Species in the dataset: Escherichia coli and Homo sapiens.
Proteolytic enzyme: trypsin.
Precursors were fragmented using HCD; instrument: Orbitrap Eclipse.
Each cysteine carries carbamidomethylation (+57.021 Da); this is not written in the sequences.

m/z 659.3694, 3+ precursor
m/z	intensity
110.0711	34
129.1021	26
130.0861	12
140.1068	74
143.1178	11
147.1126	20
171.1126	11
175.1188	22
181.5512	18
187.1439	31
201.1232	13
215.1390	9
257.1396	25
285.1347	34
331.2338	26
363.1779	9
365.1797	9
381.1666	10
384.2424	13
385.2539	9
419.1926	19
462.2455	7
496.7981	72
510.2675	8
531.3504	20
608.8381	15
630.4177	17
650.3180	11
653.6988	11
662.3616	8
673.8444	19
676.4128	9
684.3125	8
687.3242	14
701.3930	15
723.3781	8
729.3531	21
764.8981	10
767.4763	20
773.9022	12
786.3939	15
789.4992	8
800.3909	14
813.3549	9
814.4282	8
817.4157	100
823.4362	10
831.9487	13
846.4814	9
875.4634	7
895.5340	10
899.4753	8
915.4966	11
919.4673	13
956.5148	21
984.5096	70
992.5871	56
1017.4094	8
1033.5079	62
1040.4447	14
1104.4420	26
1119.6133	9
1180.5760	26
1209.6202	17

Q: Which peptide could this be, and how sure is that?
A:
#1 AVAREESGK(prop)PGAHVTVK(prop)K (confidence 0.90)

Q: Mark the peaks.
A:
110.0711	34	imm. H
129.1021	26	y1-H2O
130.0861	12	y1-NH3
140.1068	74	n/a
143.1178	11	a2
147.1126	20	y1
171.1126	11	b2
175.1188	22	n/a
181.5512	18	n/a
187.1439	31	n/a
201.1232	13	int(VT)
215.1390	9	n/a
257.1396	25	n/a
285.1347	34	n/a
331.2338	26	y2
363.1779	9	int(PGAH)
365.1797	9	n/a
381.1666	10	n/a
384.2424	13	y6(2+)
385.2539	9	n/a
419.1926	19	n/a
462.2455	7	int(PGAHV)
496.7981	72	y9(2+)
510.2675	8	b5-NH3
531.3504	20	y4
608.8381	15	n/a
630.4177	17	y5
650.3180	11	n/a
653.6988	11	precursor-NH3(3+)
662.3616	8	n/a
673.8444	19	b13(2+)
676.4128	9	n/a
684.3125	8	n/a
687.3242	14	n/a
701.3930	15	n/a
723.3781	8	b14(2+)
729.3531	21	n/a
764.8981	10	b15-H2O(2+)
767.4763	20	y6
773.9022	12	b15(2+)
786.3939	15	n/a
789.4992	8	n/a
800.3909	14	b8
813.3549	9	n/a
814.4282	8	b16-H2O(2+)
817.4157	100	n/a
823.4362	10	b16(2+)
831.9487	13	n/a
846.4814	9	n/a
875.4634	7	n/a
895.5340	10	y8
899.4753	8	n/a
915.4966	11	b17(2+)
919.4673	13	n/a
956.5148	21	a9
984.5096	70	b9
992.5871	56	y9
1017.4094	8	n/a
1033.5079	62	n/a
1040.4447	14	n/a
1104.4420	26	n/a
1119.6133	9	n/a
1180.5760	26	n/a
1209.6202	17	b12

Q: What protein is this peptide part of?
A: Heterogeneous nuclear ribonucleoproteins A2/B1 (HNRNPA2B1, P22626, Homo sapiens), residues 96 to 113.

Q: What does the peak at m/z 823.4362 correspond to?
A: The ion b16(2+) accounts for m/z 823.4362: the first 16 residues (AVAREESGKPGAHVTV), charge 2+.

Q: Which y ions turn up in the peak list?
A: y1, y2, y4, y5, y6, y8 and y9.